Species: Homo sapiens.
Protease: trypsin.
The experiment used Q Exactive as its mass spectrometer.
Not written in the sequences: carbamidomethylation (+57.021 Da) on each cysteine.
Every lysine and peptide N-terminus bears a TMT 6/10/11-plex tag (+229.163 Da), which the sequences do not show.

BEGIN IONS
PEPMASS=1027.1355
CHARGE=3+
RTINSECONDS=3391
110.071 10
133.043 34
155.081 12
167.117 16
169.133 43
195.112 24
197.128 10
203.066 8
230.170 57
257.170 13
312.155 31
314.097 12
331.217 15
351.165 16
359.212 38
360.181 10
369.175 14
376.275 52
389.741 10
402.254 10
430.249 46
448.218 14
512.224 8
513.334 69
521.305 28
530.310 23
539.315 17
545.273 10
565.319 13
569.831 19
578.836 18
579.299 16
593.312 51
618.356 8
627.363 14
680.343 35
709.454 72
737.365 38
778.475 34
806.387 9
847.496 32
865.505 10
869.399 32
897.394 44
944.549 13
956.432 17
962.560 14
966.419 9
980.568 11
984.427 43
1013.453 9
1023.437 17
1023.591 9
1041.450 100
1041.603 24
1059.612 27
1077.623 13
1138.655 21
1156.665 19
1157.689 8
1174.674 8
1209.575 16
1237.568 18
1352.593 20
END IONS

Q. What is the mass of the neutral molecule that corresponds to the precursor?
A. Neutral mass = 3 × (m/z − 1.00728) = 3078.385 Da.

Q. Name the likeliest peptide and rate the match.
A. EAYSGCSGPVDSECPPPPSS(+79.97)PVHK
Probability: 0.99

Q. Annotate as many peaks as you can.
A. 1041.45 is b8; 709.45 is y4; 513.33 is y2; 230.17 is tag ion; 376.28 is y1; 593.31 is b3; 430.25 is b2; 897.39 is b6; 984.43 is b7; 169.13 is PV-CO internal; 359.21 is b1; 737.37 is b5; 680.34 is b4; 778.48 is y5-H3PO4; 133.04 is imm. C(cam); 869.40 is a6; 312.16 is PVD internal; 1059.61 is y8-H3PO4; 195.11 is PP internal; 530.31 is y8-H3PO4(2+); 1352.59 is b11; 1156.67 is y9-H3PO4; 578.84 is y9-H3PO4(2+); 1237.57 is b10; 956.43 is a7; 1023.44 is b8-H2O; 579.30 is y8(2+); 167.12 is PP-CO internal; 1209.58 is a10; 331.22 is a1; 369.18 is GPVD internal; 962.56 is y7-H3PO4; 627.36 is y10-H3PO4(2+); 257.17 is y2(2+); 565.32 is a3; 155.08 is GP internal; 197.13 is PV internal; 110.07 is imm. H; 402.25 is a2; 389.74 is y5-H3PO4(2+); 865.51 is y6-H3PO4; 1013.45 is a8; 966.42 is b7-H2O; 203.07 is DS internal

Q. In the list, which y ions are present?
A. y1, y2, y4 and y8.